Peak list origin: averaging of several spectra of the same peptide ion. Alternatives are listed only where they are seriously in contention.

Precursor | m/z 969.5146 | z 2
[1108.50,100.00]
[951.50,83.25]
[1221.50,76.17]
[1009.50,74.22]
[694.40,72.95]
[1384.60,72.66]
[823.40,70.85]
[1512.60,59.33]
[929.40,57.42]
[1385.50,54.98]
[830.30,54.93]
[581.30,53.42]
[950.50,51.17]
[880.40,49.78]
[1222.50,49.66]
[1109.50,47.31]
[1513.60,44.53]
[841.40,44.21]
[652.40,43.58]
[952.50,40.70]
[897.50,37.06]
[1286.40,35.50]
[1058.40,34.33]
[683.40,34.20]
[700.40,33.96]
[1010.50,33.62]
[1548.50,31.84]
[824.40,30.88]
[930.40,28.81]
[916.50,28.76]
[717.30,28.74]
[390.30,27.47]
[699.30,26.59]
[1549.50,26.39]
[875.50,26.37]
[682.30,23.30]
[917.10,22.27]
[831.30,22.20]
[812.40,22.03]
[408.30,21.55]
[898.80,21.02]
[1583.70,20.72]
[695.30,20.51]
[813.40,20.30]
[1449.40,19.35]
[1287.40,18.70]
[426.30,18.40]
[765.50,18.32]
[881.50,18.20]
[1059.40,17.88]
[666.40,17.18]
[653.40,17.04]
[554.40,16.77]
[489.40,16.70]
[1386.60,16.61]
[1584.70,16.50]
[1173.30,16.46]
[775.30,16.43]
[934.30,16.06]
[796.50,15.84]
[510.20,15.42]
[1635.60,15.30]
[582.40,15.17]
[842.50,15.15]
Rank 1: SGPLAQYIVEDIYVSGVK
Match probability: 0.99
Mods: none
Elemental formula: C89H140N20O28
Calculated mass: 1937.0146 Da
Share of listed intensity explained: 58%
Protein's organism: Escherichia coli
Order not shown by the fragments: S1-G2, P3-L4, Y13-V14, G16-K18
What each peak is: 390.30 [y4+], 652.40 [y6+], 765.50 [y7+], 880.40 [y8+], 1009.50 [y9+], 1108.50 [y10+], 1221.50 [y11+], 1384.60 [y12+], 1512.60 [y13+], 1583.70 [y14+], 897.50 [y16++], 426.30 [b5+], 717.30 [b7+], 830.30 [b8+], 929.40 [b9+], 1058.40 [b10+], 1286.40 [b12+], 1635.60 [b15+], 917.10 [y17-H2O++], 699.30 [b7-H2O+], 812.40 [b8-H2O+], 653.40 [y6+ isotope], 831.30 [b8+ isotope], 881.50 [y8+ isotope], 930.40 [b9+ isotope], 1010.50 [y9+ isotope], 1059.40 [b10+ isotope], 1109.50 [y10+ isotope], 1222.50 [y11+ isotope], 1287.40 [b12+ isotope], 1385.50 [y12+ isotope], 1513.60 [y13+ isotope], 1584.70 [y14+ isotope]

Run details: The sample was prepared from Escherichia coli. Fragmentation by CID. Fragments were measured at unit resolution, so match them within 0.5 m/z.